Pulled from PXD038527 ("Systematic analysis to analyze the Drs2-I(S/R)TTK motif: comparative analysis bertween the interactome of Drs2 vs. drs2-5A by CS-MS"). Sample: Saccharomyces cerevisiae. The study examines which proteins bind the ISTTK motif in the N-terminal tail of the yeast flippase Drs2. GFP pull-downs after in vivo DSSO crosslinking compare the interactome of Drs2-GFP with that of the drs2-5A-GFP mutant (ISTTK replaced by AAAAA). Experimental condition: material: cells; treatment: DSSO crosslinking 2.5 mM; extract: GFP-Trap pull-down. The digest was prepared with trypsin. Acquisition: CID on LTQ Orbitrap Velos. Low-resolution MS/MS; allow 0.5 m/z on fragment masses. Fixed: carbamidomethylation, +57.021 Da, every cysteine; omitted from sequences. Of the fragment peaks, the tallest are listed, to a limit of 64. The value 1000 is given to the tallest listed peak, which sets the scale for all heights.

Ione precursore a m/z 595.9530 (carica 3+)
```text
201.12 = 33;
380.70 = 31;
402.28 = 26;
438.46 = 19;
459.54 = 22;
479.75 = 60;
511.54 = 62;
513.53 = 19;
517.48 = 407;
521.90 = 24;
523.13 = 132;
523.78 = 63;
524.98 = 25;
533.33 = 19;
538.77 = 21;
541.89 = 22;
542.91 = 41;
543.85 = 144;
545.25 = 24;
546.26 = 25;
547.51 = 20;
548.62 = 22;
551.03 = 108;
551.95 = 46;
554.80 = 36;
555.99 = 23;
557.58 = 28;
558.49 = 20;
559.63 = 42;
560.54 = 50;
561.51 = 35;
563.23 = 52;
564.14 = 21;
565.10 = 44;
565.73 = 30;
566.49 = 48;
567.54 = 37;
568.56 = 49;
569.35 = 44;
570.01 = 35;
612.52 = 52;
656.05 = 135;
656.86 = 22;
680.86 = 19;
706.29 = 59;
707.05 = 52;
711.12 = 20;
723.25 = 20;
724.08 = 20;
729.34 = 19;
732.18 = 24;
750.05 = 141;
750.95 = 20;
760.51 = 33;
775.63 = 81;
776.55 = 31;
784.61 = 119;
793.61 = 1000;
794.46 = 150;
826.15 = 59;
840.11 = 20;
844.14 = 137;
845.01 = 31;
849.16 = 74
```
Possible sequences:
1. VTSSTSSSSSN(+0.98)GSVDVRK, highly likely
Error: -0.9 ppm; Bond coverage: 9 of 17; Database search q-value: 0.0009; Protein match: Carboxypeptidase Y-deficient protein 8 (PEP8, P40335); Taxon: Saccharomyces cerevisiae
Annotation: 201.12 -> b2, 402.28 -> y3, 517.48 -> y4, 545.25 -> b6-18, 563.23 -> b6, 564.14 -> b6 M+1, 656.05 -> y13^2+, 706.29 -> y14^2+, 750.05 -> y15^2+, 760.51 -> y7, 784.61 -> y16-18^2+, 793.61 -> y16^2+, 844.14 -> y17^2+